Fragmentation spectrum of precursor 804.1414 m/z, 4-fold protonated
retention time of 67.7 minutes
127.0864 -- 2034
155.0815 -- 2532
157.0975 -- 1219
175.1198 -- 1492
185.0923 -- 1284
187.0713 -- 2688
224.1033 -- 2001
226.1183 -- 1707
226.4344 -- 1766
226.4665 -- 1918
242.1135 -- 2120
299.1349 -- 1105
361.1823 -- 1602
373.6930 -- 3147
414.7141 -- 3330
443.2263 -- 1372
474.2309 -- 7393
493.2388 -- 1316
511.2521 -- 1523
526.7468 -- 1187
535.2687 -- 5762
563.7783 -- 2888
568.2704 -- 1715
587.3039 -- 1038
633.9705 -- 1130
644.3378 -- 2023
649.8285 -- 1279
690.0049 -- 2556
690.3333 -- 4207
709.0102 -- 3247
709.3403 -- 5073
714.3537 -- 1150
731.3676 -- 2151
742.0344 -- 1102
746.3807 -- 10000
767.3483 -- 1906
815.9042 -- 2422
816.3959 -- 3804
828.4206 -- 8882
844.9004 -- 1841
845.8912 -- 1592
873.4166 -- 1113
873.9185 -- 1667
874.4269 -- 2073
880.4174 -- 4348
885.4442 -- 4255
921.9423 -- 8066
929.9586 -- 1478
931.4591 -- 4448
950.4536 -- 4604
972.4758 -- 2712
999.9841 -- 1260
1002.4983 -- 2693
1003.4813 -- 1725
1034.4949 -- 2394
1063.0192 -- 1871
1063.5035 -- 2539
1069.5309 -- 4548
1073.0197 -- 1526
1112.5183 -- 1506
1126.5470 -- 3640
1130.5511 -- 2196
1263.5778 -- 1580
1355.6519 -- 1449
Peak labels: 175.12 y1+, 361.18 y3+, 474.23 y4+, 644.34 y6+, 731.37 y7+, 828.42 y8+, 414.71 y8++, 885.44 y9+, 443.23 y9++, 972.48 y10+, 1069.53 y11+, 535.27 y11++, 1126.55 y12+, 563.78 y12++, 649.83 y14++, 1355.65 y15+, 155.08 b2+, 242.11 b3+, 299.13 b4+, 1263.58 b14+, 816.40 b18++, 844.90 b19++, 880.42 b20++, 929.96 b21++, 1073.02 b25++, 224.10 b3-H2O+, 999.98 b23-H2O++, 127.09 a2+, 157.10 internal GV, 185.09 internal PS, 187.07 internal GE, 226.12 internal AGP
Assignment: GPSGPP[Oxidation]GPDGNKGEP[Oxidation]GVVGAVGTAGPSGPSGLP[Oxidation]GER
Certainty: 0.65

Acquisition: Origin (species): Homo sapiens. Peptides were produced with trypsin as the protease. These spectra were measured on Orbitrap Exploris 480.